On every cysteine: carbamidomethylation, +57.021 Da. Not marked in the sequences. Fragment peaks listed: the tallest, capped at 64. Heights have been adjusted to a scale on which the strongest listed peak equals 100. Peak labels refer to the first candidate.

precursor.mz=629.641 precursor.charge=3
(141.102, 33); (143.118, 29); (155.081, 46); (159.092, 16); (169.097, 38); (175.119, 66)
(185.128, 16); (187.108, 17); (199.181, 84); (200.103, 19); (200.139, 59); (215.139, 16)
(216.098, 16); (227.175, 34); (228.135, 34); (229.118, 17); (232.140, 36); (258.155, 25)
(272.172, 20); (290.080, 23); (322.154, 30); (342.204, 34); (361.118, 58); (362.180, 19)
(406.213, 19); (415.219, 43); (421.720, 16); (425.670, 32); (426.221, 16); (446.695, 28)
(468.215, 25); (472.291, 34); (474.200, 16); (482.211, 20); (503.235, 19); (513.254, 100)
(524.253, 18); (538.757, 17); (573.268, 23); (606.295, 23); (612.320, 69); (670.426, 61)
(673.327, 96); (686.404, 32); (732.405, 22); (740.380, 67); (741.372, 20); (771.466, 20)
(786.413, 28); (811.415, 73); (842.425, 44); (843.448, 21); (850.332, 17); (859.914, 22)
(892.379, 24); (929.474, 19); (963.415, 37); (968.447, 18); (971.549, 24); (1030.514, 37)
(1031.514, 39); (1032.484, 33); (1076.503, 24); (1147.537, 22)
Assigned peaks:
141.102,a2
169.097,b2
175.119,y1
342.204,int DLL
362.180,y6-NH3 2+
406.213,y7 2+
425.670,b8 2+
426.221,y3
482.211,b9 2+
513.254,y4
538.757,b10 2+
612.320,y5
740.380,y6
811.415,y7
850.332,b8
859.914,y15 2+
963.415,b9
1076.503,b10
1147.537,b11
Candidate peptides:
#1 APGQEHDDLLAQVSHNR (99%)
PTMs: none | Explained intensity: 34% | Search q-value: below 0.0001 | Protein match: Purine nucleoside phosphorylase (MXAN_5935, Q1CZV1) | Protein's organism: Myxococcus xanthus
Probable second peptide in the scan: CEALLPADSAGR, 2+, precursor 630.30. Ions: y2 232.140, b2 290.080, b3 361.118, b4 474.200, y7 673.327, y8 786.413

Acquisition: The sample is from Myxococcus xanthus DK 1622. Experimental condition: strain: DK1622 derivative. Peptides were produced with trypsin as the protease. Data were collected on Q Exactive.